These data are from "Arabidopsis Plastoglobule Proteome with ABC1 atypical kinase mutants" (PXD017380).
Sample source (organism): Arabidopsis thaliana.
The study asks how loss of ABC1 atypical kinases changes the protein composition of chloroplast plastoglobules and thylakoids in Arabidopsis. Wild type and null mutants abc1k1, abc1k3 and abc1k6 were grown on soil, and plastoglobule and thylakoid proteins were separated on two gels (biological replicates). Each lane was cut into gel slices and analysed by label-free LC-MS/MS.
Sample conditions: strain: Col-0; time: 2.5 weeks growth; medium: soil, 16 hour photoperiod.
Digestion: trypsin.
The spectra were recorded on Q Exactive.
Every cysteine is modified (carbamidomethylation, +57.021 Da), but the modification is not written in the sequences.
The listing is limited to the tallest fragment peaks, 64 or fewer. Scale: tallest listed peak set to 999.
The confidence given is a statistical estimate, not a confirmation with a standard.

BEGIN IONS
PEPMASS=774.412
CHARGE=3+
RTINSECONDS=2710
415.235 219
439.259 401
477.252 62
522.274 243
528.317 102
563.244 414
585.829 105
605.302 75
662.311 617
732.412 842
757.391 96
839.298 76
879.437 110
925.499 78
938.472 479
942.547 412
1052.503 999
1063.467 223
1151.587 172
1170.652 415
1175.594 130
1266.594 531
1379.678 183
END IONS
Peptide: NPNPVPIPLIDVNYLVESDGR 0.90
Formula: C104H165N27O33
Calculated mass: 2320.2063 Da
Intensity explained: 84%
Backbone bonds with an ion: 9 of 20
Precursor neutral mass: 2320.214 Da
Annotation:
  439.259 internal PLID
  522.274 b5
  563.244 y5
  662.311 y6
  732.412 b7
  757.391 y7-H2O
  925.499 b9-NH3
  938.472 y8
  942.547 b9
  1052.503 y9
  1151.587 y10
  1170.652 b11
  1266.594 y11
  1379.678 y12